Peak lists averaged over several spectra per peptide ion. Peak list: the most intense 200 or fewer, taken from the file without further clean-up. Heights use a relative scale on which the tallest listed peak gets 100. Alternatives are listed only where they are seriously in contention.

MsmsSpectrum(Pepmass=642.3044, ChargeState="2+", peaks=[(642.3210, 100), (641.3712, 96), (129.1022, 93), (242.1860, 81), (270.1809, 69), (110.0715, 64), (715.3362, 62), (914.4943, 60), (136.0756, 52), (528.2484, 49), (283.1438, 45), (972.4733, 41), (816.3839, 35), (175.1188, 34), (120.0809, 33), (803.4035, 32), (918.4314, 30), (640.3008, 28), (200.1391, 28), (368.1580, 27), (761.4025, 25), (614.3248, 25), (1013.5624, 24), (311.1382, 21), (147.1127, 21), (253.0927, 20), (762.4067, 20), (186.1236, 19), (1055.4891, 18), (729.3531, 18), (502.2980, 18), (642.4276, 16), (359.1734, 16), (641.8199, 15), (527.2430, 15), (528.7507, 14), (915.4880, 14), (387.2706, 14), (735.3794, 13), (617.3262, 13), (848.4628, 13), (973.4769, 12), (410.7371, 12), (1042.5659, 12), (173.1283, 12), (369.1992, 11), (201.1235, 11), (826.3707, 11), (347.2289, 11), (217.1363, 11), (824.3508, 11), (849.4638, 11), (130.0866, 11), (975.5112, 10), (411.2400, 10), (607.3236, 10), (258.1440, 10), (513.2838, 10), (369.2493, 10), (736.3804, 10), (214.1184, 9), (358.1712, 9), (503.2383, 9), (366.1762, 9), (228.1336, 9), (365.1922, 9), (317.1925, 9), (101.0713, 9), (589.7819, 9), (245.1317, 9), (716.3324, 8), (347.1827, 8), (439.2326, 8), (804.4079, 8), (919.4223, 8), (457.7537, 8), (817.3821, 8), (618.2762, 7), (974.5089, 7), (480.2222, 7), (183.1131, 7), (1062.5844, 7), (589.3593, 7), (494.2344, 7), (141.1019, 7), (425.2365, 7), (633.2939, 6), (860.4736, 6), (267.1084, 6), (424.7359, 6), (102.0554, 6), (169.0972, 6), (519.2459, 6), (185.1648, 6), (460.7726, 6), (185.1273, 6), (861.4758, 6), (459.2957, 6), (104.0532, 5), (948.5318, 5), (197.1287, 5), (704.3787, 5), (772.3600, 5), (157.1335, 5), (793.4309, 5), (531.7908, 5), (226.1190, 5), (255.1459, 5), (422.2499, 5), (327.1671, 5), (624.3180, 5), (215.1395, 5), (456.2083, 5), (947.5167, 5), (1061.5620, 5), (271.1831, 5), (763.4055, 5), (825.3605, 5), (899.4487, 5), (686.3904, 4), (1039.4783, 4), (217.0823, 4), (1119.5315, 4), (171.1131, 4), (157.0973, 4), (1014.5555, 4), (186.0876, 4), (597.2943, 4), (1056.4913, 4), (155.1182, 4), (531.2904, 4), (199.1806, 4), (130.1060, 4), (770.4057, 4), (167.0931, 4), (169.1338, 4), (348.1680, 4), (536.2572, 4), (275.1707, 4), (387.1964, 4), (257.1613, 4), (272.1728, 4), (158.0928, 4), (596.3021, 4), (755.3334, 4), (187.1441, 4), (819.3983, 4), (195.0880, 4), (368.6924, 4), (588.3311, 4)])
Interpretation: N(deam)IHDWN(deam)DLVR
Chance of being right: 0.99
PTMs: deamidation on N1 and deamidation on N6
Formula: C56H82N16O19
Cleavages seen: 7 of 9
Protein: Thiosulfate-binding protein (cysP, P16700)
Position in protein: 133-142
Organism: Escherichia coli
Fragment assignments: y1 = 175.1188; y3 = 387.2706; y4 = 502.2980; y5 = 617.3262; y6 = 803.4035; y7 = 918.4314; y8 = 1055.4891; y8²⁺ = 528.2484; b3 = 366.1762; y1-NH3 = 158.0928; y2-NH3 = 257.1613; y8-H2O²⁺ = 519.2459; b3-H2O = 348.1680; a2 = 201.1235; parent-H2O²⁺ = 633.2939; immonium H = 110.0715; y8²⁺+i = 528.7507; y6+i = 804.4079; y7+i = 919.4223; y8+i = 1056.4913

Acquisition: The specimen is from Escherichia coli. Precursor fragmentation: HCD.